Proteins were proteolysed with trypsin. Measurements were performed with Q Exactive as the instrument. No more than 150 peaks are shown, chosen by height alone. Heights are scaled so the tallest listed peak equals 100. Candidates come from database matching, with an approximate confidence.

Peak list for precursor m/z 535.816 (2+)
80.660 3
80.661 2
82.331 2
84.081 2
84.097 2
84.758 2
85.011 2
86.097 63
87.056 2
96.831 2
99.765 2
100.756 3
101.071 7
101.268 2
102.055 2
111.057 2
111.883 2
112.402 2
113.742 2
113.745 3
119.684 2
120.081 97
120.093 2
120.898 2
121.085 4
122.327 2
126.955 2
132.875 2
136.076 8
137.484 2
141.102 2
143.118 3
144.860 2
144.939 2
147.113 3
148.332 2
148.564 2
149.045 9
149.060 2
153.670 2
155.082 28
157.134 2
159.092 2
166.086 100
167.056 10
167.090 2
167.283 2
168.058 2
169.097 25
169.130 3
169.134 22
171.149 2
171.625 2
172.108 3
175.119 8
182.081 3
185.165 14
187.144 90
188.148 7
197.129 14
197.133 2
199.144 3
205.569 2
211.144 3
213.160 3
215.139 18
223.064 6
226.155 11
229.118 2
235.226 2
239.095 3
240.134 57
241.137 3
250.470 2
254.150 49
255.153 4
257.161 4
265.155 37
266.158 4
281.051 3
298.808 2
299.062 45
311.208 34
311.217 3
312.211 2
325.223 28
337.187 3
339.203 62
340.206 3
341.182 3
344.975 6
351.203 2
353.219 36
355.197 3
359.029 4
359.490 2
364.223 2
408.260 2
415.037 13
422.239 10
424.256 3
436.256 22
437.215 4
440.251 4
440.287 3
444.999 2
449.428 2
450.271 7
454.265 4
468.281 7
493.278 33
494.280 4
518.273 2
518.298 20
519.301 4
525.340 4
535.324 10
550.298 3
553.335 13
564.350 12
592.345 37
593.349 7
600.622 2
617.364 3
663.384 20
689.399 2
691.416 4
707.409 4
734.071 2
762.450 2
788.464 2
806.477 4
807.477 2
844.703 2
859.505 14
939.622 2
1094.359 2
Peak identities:
166.09: y1 +F
265.16: y2 +V
364.22: y3 +V
518.30: y5 +PG
617.36: y6 +V
215.14: b2 +TL
454.27: b5 +PAA
553.34: b6 +V
707.41: b8 +PG
806.48: b9 +V
197.13: b2-H2O
436.26: b5-H2O
689.40: b8-H2O
788.46: b9-H2O
187.14: a2
525.34: a6
240.13: int. PAA
254.15: int. VPG
339.20: int. PAAV
353.22: int. LPAA
493.28: int. PAAVPG
86.10: Imm-L/I
120.08: Imm-F
121.09: Imm-F+i
167.09: y1+i
188.15: a2+i
241.14: int. PAA+i
255.15: int. VPG+i
266.16: y2+i
340.21: int. PAAV+i
494.28: int. PAAVPG+i
519.30: y5+i
807.48: b9+i
ID: TLPAAVPGVVF [99%]
PTMs: none; Chemical formula: C52H83N11O13; Termini: one end was not made by the enzyme; Order not fixed by the main ion series: T1-L2, P3-A5, P7-G8